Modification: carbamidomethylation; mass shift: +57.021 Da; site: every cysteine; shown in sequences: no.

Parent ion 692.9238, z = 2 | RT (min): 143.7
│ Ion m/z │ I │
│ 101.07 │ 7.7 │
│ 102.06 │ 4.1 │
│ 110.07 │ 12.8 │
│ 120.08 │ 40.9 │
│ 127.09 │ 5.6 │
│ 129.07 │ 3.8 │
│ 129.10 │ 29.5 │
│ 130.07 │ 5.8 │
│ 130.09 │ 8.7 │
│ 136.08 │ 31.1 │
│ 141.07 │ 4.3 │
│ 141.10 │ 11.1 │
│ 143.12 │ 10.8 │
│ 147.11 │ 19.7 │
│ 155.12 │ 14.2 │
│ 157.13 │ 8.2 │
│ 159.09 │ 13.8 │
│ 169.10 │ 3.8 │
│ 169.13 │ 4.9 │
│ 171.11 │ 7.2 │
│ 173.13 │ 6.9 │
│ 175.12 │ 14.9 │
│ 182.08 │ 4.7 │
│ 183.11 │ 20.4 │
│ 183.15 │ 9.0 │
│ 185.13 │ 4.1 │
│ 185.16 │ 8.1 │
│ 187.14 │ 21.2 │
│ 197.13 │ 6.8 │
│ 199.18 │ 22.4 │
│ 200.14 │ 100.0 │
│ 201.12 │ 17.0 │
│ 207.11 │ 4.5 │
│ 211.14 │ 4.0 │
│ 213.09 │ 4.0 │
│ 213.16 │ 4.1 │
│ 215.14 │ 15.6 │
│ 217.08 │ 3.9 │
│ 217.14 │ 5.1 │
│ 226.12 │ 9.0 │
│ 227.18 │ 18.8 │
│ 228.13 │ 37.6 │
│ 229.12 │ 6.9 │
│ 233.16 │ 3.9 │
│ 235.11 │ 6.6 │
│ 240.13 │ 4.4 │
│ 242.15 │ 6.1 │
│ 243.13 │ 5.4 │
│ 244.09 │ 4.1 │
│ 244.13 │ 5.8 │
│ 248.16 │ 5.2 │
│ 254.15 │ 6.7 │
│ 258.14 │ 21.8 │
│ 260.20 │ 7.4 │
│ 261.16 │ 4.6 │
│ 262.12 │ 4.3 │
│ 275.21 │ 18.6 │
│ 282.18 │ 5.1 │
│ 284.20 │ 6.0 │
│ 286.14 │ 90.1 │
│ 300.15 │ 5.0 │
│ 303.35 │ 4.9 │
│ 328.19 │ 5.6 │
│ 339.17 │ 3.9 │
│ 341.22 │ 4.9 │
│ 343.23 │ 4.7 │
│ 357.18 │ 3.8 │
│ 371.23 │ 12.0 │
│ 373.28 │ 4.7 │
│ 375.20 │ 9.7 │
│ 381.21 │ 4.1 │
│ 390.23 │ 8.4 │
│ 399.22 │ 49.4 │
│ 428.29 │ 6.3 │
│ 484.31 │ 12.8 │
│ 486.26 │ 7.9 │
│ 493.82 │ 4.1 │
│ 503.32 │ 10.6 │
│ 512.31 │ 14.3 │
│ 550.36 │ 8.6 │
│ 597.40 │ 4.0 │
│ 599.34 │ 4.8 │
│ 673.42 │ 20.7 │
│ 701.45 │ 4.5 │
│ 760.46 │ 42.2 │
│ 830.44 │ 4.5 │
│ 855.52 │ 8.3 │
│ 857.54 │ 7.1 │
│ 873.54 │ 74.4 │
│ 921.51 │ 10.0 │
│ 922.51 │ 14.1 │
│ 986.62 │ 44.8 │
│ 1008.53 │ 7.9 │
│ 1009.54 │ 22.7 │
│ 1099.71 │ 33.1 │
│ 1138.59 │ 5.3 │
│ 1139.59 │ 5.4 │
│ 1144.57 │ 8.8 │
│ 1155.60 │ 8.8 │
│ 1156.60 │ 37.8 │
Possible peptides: {"DGILILSGILDKK": "99%"}
Modified residues: none
Calculated mass: 1383.8337 Da
Error: -0.5 ppm
Intensity explained: 40%
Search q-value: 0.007
Neutral mass: 1383.833 Da
Order not fixed by the main ion series: D1-I3, G8-I9
Marked peaks: 129.10 y1-H2O; 130.09 y1-NH3; 147.11 y1; 258.14 a3; 275.21 y2; 284.20 GIL internal; 286.14 b3; 371.23 a4; 381.21 b4-H2O; 390.23 y3; 399.22 b4; 484.31 a5; 493.82 y9++; 503.32 y4; 512.31 b5; 550.36 y10++; 673.42 y6; 760.46 y7; 855.52 y8-H2O; 873.54 y8; 986.62 y9; 1099.71 y10

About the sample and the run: Digest: trypsin.